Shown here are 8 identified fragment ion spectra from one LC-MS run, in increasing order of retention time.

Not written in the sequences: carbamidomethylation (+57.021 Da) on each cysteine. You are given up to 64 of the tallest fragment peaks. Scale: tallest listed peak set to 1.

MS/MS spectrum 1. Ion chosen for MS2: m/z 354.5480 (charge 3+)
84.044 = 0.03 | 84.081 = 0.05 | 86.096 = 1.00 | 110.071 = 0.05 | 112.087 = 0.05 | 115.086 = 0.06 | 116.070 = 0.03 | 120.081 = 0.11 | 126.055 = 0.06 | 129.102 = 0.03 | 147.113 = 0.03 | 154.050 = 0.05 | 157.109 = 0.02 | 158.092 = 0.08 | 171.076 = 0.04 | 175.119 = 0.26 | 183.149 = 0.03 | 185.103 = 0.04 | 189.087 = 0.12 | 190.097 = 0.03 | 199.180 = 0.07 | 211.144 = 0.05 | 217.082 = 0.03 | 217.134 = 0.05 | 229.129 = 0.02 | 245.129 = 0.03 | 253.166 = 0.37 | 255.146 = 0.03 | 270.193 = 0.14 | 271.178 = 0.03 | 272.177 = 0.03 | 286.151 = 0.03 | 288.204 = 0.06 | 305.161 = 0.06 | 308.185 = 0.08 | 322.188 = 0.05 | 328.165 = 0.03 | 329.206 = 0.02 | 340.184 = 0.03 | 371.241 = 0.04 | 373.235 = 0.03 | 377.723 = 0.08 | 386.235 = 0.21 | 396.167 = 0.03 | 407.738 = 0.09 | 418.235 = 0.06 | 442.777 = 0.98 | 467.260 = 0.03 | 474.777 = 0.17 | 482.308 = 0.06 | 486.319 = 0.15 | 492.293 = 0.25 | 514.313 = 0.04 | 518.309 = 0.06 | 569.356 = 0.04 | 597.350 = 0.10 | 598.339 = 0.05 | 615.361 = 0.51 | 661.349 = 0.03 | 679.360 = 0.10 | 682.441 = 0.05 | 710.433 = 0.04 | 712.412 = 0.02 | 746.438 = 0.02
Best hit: ILRPFM(ox)LR
Confidence: 0.99
Fragment matches: L/I immonium 86.10, R-NH3 immonium 112.09, F immonium 120.08, y1-H2O 157.11, y1-NH3 158.09, y1 175.12, a2 199.18, y2-H2O 270.19, y2-NH3 271.18, y2 288.20, y5-CH4SO(2+) 308.19, y5(2+) 340.18, y3-CH4SO 371.24, y6-CH4SO(2+) 386.24, y6(2+) 418.24, y7-CH4SO(2+) 442.78, y7(2+) 474.78, LRPF internal 514.31, y4-CH4SO 518.31, y5-CH4SO 615.36, y5 679.36, b6-CH4SO 710.43

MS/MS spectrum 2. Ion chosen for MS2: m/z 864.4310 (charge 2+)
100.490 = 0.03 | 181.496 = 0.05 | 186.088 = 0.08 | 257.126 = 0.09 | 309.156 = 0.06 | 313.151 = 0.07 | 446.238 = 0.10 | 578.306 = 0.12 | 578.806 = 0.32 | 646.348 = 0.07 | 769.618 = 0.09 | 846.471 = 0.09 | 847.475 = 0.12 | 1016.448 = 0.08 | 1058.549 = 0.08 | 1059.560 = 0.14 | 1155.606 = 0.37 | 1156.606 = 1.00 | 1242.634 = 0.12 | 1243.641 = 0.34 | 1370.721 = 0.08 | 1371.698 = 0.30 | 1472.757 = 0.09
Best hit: ANATGASPPDSLSLSPSR
Confidence: 0.90
Fragment matches: b2 186.09, b3 257.13, GASP internal 313.15, y4 446.24, y11(2+) 578.31, y6 646.35, y8 846.47, y10 1058.55, y11 1155.61, y12 1242.63

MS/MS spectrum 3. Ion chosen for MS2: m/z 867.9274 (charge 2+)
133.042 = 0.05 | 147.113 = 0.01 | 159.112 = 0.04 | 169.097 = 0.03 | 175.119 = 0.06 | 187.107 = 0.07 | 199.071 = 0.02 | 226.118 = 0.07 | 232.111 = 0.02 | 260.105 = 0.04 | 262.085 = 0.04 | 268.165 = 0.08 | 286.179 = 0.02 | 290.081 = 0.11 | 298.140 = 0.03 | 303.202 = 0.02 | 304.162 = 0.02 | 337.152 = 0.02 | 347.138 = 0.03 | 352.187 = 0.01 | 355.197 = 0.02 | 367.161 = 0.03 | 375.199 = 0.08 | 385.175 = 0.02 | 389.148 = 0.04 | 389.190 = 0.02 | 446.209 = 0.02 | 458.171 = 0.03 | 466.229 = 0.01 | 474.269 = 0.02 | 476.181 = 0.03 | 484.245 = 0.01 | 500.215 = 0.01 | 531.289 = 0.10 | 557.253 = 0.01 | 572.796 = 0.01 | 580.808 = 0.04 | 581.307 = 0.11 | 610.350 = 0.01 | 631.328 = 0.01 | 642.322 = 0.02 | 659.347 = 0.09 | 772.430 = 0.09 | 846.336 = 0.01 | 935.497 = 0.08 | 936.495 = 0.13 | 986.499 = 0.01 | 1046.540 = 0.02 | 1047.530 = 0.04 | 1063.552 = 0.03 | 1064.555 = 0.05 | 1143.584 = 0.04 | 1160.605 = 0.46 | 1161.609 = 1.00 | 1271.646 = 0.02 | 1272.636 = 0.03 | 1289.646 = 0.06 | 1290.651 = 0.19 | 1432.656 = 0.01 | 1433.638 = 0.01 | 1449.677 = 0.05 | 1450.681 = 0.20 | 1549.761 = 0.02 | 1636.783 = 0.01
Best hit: VSVCEPQYLQGVAER
Confidence: 0.99
Fragment matches: C(cam) immonium 133.04, a2 159.11, b2-H2O 169.10, y1 175.12, b2 187.11, b3-H2O 268.17, b3 286.18, y2 304.16, SVC internal 347.14, y3 375.20, VCE internal 389.15, b4 446.21, y4 474.27, SVCE internal 476.18, y5 531.29, y10(2+) 580.81, y6-NH3 642.32, y6 659.35, y7 772.43, y8 935.50, y9 1063.55, y10-NH3 1143.58, y10 1160.61, y11-H2O 1271.65, y11 1289.65, y12-NH3 1432.66, y12 1449.68

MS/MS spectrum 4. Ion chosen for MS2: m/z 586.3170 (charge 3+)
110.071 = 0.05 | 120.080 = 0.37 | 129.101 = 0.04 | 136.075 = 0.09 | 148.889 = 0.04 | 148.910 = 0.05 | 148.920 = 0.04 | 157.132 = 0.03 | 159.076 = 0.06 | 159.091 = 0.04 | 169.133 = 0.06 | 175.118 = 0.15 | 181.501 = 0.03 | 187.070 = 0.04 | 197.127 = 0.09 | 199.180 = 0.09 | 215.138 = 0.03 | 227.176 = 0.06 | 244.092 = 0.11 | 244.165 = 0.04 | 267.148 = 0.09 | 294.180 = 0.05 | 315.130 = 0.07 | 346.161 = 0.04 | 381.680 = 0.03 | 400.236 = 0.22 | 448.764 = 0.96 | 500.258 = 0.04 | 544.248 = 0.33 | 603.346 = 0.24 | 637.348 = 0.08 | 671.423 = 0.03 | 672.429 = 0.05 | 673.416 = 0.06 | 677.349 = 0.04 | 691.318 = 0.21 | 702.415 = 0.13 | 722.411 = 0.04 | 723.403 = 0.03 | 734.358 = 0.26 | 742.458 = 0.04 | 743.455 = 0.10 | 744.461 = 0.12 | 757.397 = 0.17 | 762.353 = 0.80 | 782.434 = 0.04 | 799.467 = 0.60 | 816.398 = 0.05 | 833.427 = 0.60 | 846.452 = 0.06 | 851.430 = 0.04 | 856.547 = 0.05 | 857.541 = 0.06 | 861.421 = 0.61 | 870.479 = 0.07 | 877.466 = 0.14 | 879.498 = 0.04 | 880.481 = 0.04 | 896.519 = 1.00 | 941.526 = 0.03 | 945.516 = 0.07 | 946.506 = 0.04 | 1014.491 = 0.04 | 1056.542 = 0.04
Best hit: RGSNEFAVPPVSVLER
Confidence: 0.99
Fragment matches: F immonium 120.08, VP-CO internal 169.13, y1 175.12, VP internal 197.13, NE internal 244.09, VPP internal 294.18, b6(2+) 346.16, b7(2+) 381.68, y7(2+) 400.24, y8(2+) 448.76, b5 544.25, y5 603.35, b6 691.32, y6 702.42, a7 734.36, b7 762.35, y7-NH3 782.43, y7 799.47, a8 833.43, b8 861.42, y8-NH3 879.50, y8 896.52

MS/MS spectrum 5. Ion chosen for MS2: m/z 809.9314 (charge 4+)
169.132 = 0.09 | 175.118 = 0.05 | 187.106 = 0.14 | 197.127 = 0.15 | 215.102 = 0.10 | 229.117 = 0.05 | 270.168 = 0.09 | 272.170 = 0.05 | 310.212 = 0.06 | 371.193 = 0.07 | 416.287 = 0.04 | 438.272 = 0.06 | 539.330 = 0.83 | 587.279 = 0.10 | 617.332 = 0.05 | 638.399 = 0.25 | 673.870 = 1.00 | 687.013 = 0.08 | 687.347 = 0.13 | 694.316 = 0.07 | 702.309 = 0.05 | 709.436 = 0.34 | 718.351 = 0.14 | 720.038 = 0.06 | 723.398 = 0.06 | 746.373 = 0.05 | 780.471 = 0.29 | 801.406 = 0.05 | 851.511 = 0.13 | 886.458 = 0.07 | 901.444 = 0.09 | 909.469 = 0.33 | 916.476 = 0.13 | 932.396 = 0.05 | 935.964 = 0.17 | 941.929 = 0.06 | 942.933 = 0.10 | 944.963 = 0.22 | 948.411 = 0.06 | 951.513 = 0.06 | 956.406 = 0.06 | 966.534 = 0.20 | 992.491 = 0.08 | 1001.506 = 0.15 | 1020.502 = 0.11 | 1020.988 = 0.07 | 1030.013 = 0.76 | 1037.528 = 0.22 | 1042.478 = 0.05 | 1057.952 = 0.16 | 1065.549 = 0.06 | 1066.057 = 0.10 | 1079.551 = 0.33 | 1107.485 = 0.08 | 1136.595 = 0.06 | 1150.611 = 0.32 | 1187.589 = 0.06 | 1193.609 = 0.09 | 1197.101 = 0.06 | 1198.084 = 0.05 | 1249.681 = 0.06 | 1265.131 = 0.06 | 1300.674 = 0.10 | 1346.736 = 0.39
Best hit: ATDPTHAGSSPSAVRPPTASLGVLDAAAVPVAPR
Confidence: 0.90
Fragment matches: VP-CO internal 169.13, y1 175.12, VP internal 197.13, LD internal 229.12, y5(2+) 270.17, y2 272.17, y5 539.33, y6 638.40, b22(3+) 687.01, b22(3+) iso1 687.35, b7 694.32, y7 709.44, b15(2+) 718.35, b23(3+) 720.04, y8 780.47, y9 851.51, b19(2+) 901.44, b20-H2O(2+) 935.96, b20(2+) 944.96, y30(3+) 951.51, y10 966.53, b21-H2O(2+) 992.49, b21(2+) 1001.51, b22(2+) 1030.01, b23(2+) 1079.55, b25(2+) 1193.61
Another precursor seems to contribute: SSVPVLQGSSFDGVIK, 2+, precursor 810.43. Ions: b4 371.19, y4 416.29, y9 909.47, y10 1037.53, y11 1150.61, y12 1249.68, y13 1346.74

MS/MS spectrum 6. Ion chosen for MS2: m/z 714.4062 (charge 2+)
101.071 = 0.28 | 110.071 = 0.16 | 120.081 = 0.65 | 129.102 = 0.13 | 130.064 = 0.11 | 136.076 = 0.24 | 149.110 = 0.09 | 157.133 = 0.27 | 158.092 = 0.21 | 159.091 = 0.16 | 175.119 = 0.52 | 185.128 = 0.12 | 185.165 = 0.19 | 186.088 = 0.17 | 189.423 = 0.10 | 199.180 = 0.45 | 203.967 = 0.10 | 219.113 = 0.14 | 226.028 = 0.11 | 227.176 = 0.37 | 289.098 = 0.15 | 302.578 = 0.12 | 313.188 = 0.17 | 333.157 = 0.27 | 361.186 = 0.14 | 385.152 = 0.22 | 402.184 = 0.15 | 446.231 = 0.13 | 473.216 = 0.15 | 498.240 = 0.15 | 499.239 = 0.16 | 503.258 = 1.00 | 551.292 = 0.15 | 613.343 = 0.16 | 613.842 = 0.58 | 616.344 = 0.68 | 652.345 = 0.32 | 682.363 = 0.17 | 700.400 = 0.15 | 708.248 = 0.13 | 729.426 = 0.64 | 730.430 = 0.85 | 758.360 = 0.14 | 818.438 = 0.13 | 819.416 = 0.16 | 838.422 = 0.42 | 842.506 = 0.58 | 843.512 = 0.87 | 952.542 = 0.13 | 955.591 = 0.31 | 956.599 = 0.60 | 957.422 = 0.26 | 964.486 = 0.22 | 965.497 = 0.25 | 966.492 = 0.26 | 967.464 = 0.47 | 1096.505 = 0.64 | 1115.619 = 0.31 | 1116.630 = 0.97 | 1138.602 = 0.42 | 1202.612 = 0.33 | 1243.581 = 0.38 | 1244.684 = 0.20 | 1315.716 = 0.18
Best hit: LAQCLLLLGGVDR
Confidence: 0.99
Fragment matches: Q immonium 101.07, a2 157.13, y1-NH3 158.09, y1 175.12, b2 185.13, b3 313.19, y4 446.23, b4 473.22, y5 503.26, y11-H2O(2+) 613.34, y11-NH3(2+) 613.84, y6 616.34, b6-NH3 682.36, y7 729.43, y8 842.51, y9 955.59, y10 1115.62

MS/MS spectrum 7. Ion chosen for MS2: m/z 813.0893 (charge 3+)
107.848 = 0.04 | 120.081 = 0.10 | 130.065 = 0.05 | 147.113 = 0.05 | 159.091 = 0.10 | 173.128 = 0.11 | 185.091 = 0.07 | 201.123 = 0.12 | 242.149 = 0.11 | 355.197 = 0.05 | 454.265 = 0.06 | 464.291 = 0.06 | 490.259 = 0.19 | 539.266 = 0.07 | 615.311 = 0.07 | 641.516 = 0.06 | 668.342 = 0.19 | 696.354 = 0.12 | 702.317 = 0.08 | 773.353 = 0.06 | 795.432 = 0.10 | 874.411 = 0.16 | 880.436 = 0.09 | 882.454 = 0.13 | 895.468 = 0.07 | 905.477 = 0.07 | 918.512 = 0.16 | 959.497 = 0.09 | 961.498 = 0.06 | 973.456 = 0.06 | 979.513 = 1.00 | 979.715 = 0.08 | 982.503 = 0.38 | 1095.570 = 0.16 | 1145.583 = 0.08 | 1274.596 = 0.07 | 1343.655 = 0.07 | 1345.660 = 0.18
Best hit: SLATVTKEEWEAIPSVGDYTLK
Confidence: 0.90
Fragment matches: y1 147.11, W immonium 159.09, a2 173.13, PS internal 185.09, b2 201.12, b4-H2O 355.20, b5-H2O 454.27, y9(2+) 490.26, y6 696.35, y7 795.43, y8 882.45, b9 959.50, y9-H2O 961.50, y9 979.51, b10 1145.58, b12 1345.66

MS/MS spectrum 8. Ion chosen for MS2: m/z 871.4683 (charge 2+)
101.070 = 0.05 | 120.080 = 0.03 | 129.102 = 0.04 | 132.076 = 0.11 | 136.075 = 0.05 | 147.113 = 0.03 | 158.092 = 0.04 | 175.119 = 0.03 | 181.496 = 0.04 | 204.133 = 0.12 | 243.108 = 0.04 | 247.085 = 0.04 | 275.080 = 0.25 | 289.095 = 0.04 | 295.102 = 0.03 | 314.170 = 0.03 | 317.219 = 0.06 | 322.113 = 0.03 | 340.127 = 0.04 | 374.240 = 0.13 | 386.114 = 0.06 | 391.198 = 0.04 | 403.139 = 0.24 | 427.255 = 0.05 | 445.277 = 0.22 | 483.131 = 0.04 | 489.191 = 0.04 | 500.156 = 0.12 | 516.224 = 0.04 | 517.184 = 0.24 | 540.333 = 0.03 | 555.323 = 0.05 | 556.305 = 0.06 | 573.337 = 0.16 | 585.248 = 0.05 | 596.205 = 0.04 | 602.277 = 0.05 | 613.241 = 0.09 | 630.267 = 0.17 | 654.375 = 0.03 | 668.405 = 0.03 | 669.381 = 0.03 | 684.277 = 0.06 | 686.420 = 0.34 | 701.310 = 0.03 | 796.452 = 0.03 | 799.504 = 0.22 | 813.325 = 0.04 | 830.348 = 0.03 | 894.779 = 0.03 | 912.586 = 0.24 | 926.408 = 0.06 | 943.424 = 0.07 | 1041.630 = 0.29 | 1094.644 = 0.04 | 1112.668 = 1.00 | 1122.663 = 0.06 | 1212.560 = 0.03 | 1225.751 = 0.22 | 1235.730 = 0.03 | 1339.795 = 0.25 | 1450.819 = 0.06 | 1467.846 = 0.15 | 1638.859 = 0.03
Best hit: NCQNIAELILQAGLGK
Confidence: 0.99
Fragment matches: Q immonium 101.07, y1-H2O 129.10, y1 147.11, y2 204.13, QN internal 243.11, a2 247.09, b2 275.08, CQ internal 289.10, IAE internal 314.17, y3 317.22, y4 374.24, b3-NH3 386.11, b3 403.14, IAEL internal 427.26, y5 445.28, a4 489.19, b4-NH3 500.16, CQNI internal 516.22, b4 517.18, y6-NH3 556.31, y6 573.34, b5-NH3 613.24, b5 630.27, b6-NH3 684.28, y7 686.42, b6 701.31, y8 799.50, b7-NH3 813.33, b7 830.35, y9 912.59, b8-NH3 926.41, b8 943.42, y10 1041.63, y11 1112.67, y12 1225.75, y13 1339.80, y14-NH3 1450.82, y14 1467.85

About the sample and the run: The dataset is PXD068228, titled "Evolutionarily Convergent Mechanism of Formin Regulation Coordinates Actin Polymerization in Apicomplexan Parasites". Organism(s): Toxoplasma gondii ME49. Experimental condition: strain: ME49; extract: in-gel tryptic digest. Proteins were subjected to digestion with trypsin. Acquired on Orbitrap Eclipse.